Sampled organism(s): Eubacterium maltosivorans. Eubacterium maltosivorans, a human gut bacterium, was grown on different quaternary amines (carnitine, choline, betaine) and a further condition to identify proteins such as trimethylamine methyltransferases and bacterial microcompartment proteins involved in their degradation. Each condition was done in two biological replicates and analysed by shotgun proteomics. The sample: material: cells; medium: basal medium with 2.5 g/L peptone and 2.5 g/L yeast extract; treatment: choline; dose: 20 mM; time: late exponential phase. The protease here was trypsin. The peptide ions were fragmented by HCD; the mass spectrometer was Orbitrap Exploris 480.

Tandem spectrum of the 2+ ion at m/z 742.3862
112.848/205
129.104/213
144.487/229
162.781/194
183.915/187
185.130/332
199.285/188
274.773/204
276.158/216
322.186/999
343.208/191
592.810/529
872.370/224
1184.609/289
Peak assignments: y_10²⁺ at 592.81, b_2 at 185.13, y_10 at 1184.61, y_2 at 276.16, y_1-H2O at 129.10
Possible peptides:
* ALDPQLENVVEEK, probable, 90%
Modified residues: none | Molecular formula: C64H106N16O24 | Precursor mass error: +0.8 ppm | Bond coverage: 3 of 12 | Protein match: Ribulokinase (araB, A0A4P9C5G8) | Organism: Eubacterium maltosivorans | Neutral mass: 1482.758 Da | Order not shown by the fragments: A1-L2, P4-E11, E12-K13